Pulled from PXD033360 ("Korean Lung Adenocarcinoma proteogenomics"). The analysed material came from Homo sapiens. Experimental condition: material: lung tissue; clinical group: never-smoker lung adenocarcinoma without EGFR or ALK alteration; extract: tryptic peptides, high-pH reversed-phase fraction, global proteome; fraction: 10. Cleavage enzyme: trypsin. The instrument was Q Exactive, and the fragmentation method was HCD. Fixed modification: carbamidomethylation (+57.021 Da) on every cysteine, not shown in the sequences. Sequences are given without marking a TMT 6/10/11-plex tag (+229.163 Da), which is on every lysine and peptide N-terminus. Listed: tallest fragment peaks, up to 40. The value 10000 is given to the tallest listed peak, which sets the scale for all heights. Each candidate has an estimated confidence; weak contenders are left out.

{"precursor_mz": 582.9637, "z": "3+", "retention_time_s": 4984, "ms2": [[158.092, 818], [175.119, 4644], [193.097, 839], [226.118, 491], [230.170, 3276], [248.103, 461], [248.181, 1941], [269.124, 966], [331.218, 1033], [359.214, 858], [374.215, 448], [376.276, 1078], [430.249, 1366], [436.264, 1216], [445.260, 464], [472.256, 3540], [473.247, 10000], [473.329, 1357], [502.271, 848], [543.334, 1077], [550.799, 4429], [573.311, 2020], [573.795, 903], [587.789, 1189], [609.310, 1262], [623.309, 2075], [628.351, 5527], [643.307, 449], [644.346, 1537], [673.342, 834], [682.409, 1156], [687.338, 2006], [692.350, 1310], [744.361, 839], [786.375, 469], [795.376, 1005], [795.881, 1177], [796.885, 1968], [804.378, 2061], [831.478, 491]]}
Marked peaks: 175.119 (y1 +R), 374.215 (y3 +AQ), 502.271 (y4 +Q), 573.311 (y5 +A), 644.346 (y6 +A), 804.378 (y7 +C), 359.214 (b1 +E), 430.249 (b2 +A), 543.334 (b3 +L), 472.256 (b6^2 +RED), 587.789 (b8^2 +CA), 623.309 (b9^2 +A), 687.338 (b10^2 +Q), 158.092 (y1-NH3), 682.409 (b4-NH3), 331.218 (a1), 230.170 (whole tag)
Peptide matches:
  EALREDCAAQAQR (prob. 99%)
Molecular formula: C67[13C]4H120N23[15N]O25S | Precursor mass error: +0.6 ppm | Share of listed intensity explained: 43% | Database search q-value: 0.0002 | From protein: Leucine zipper putative tumor suppressor 2 (LZTS2, Q9BRK4) | Position in protein: 370-382 | Order not fixed by the main ion series: R4-D6, A11-Q12